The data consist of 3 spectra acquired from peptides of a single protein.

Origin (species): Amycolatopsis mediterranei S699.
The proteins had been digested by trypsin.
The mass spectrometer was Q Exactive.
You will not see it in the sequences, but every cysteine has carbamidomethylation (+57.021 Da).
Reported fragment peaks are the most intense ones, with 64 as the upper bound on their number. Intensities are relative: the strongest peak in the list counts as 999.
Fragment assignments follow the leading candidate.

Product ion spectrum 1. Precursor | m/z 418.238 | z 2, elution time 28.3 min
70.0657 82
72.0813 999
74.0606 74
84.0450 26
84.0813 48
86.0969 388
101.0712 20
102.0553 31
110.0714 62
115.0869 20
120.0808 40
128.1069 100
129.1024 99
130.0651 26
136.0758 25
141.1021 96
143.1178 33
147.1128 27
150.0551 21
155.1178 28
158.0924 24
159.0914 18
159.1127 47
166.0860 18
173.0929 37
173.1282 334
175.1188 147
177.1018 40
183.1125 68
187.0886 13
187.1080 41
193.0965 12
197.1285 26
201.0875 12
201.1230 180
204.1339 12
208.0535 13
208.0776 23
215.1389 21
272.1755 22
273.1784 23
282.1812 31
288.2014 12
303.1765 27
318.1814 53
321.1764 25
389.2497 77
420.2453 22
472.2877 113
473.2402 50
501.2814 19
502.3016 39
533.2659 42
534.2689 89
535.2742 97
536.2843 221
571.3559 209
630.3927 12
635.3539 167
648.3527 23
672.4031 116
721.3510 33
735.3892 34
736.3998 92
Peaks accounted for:
y(1) +R	175.12
y(2) +L	288.20
y(3) +T	389.25
y(4) +M(ox)	536.28
y(5) +V	635.35
y(5)(2+)	318.18
y(6) +T	736.40
b(2) +VT	201.12
y(1)-NH3	158.09
y(4)-CH4SO	472.29
y(5)-CH4SO	571.36
y(6)-CH4SO	672.40
b(2)-H2O	183.11
b(3)-H2O	282.18
a(2)	173.13
internal TL-H2O	197.13
internal TL	215.14
imm(V)	72.08
imm(T)	74.06
imm(L/I)	86.10
Candidate sequences:
#1 VTVM(ox)TLR (confident, 99%)
Apparently also in the isolation window: VSLDVSSK [z=2] - y(1) 147.11, b(2) 187.11, y(3) 321.18, y(4) 420.25, y(5) 535.27, y(6) 648.35, y(7) 735.39

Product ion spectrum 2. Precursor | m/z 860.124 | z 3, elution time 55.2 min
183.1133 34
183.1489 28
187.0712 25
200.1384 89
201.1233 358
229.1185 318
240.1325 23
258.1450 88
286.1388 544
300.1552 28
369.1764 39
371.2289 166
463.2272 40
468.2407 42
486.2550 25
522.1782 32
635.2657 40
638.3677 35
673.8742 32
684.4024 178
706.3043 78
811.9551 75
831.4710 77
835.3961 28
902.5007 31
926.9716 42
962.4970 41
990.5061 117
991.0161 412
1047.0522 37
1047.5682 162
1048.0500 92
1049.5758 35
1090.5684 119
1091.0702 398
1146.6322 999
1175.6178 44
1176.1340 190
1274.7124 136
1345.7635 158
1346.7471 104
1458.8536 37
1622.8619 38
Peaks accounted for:
y(6)	684.40
y(7) +F	831.47
y(8) +A	902.50
y(9) +F	1049.58
y(10) +P	1146.63
y(11) +K	1274.71
y(12) +A	1345.76
y(13) +L	1458.85
y(18)(2+)	990.51
y(19)(2+) +L	1047.05
y(20)(2+) +S	1090.57
y(22)(2+) +GL	1175.62
b(2) +VE	229.12
b(3) +G	286.14
b(5) +LS	486.26
b(5)-H2O	468.24
a(2)	201.12
a(3)	258.15
internal EG	187.07
internal AK	200.14
internal EGL	300.16
internal GLSL	371.23
Candidate sequences:
#1 VEGLSLGADDYLAKPFAFPELVAR (confident, 99%)

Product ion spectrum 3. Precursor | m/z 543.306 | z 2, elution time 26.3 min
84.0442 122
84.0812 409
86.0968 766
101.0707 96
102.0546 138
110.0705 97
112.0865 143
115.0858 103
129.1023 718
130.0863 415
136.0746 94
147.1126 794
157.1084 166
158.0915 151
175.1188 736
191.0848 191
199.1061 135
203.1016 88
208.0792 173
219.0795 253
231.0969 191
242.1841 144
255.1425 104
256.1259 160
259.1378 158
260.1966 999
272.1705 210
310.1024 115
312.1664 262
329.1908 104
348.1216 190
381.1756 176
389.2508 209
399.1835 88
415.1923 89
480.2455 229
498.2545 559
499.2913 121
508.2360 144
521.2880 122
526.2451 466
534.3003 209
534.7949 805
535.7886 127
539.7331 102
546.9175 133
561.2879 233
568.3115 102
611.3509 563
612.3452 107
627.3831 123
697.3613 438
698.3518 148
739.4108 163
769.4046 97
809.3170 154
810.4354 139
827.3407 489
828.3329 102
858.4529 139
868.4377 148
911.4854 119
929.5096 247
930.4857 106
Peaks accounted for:
y(1) +R	175.12
y(3) +LT	389.25
y(8)	858.45
y(9) +A	929.51
b(6)	568.31
b(7) +E	697.36
b(8) +L	810.44
b(9) +T	911.49
y(1)-H2O	157.11
y(1)-NH3	158.09
y(2)-NH3	259.14
precursor-H2O(2+)	534.30
precursor-NH3(2+)	534.79
imm(E-H2O)	84.04
imm(L/I)	86.10
imm(E)	102.05
imm(R-NH3)	112.09
Candidate sequences:
#1 RASGPVELTR (confident, 99%)

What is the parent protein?
Two-component system response regulator (RAM_13340, A0A9R0U812).

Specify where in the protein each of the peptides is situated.
VEGLSLGADDYLAKPFAFPELVAR (85-108), RASGPVELTR (140-149), VTVMTLR (189-195).

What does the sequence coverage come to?
The peptides cover 41 of the 222 residues, i.e. 18%.